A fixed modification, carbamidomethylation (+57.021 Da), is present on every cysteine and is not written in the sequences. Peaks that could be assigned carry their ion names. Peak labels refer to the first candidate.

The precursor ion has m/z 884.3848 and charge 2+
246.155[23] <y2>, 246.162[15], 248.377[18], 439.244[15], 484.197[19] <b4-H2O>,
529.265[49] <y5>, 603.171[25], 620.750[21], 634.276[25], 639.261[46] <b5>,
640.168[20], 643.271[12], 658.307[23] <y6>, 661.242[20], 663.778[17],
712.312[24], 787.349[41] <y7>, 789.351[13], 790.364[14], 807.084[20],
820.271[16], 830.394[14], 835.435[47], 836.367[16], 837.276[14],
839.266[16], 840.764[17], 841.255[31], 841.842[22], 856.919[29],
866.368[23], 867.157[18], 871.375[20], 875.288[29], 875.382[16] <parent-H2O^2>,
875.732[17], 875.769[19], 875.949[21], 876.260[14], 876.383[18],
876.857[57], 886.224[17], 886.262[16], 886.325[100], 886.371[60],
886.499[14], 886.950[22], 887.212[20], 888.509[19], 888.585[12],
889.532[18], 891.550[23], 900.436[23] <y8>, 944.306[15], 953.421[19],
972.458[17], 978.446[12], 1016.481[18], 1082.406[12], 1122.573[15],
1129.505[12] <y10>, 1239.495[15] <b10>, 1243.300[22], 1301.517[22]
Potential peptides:
#1 PMSWHDNLEEPADAR (fairly confident, 85%)
#2 another sequence or form (doubtful, 15%)
Modifications: none | Chemical formula: C75H110N22O26S | Calculated monoisotopic mass: 1766.7682 Da | Precursor mass error: -7.5 ppm | Share of listed intensity explained: 18% | Cleavages seen: 6 of 14 | Stretches of unproven order: P1-H5, D6-N7, P11-D13, A14-R15

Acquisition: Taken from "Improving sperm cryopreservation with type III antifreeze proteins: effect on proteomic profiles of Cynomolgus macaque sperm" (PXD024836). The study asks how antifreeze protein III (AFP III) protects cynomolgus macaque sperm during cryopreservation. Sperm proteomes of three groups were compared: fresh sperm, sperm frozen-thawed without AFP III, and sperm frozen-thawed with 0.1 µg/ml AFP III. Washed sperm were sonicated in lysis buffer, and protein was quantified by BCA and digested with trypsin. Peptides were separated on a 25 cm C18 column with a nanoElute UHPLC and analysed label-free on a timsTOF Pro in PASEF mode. The sample: organism: Macaca fascicularis; material: sperm. enzyme=trypsin. These spectra were measured on timsTOF Pro.